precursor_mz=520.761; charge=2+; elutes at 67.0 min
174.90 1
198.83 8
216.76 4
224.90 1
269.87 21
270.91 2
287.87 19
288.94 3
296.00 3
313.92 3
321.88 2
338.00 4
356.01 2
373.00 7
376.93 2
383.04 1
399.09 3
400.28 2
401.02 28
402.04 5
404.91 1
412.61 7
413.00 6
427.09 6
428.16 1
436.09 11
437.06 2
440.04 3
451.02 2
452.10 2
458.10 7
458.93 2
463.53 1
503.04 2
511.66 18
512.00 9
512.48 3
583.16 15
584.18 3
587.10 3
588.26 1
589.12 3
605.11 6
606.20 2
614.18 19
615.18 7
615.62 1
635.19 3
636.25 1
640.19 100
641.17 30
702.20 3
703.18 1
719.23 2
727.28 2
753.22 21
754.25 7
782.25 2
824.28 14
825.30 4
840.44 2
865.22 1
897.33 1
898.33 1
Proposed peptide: DTALGFNFR [very high]
Calculated mass: 1039.5087 Da
Explained intensity: 75%
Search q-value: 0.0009
Residues whose order the peaks leave open: D1-T2, F8-R9
Interpreted peaks:
| m/z | ion |
|---|---|
| 640.19 | y5 |
| 641.17 | y5+i |
| 401.02 | b4 |
| 269.87 | b3-H2O |
| 753.22 | y6 |
| 287.87 | b3 |
| 511.66 | p-H2O²⁺ |
| 583.16 | y4 |
| 824.28 | y7 |
| 436.09 | y3 |
| 198.83 | b2-H2O |
| 412.61 | y7²⁺ |
| 754.25 | y6+i |
| 458.10 | b5 |
| 605.11 | b6 |
| 402.04 | b4+i |
| 825.30 | y7+i |
| 584.18 | y4+i |
| 587.10 | b6-H2O |
| 440.04 | b5-H2O |
| 702.20 | b7-NH3 |
| 437.06 | y3+i |
| 606.20 | b6+i |
| 458.93 | b5+i |
| 719.23 | b7 |
| 588.26 | b6-H2O+i |
| 703.18 | b7-NH3+i |

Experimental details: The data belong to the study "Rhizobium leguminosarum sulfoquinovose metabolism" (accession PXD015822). Sample: Rhizobium cf. leguminosarum. Experimental condition: material: whole cell lysate; treatment: sulfoquinovose. The digesting enzyme was trypsin. The measurements used LTQ Orbitrap Elite as the mass spectrometer and CID for fragmentation. Fragment tolerance: 0.5 m/z.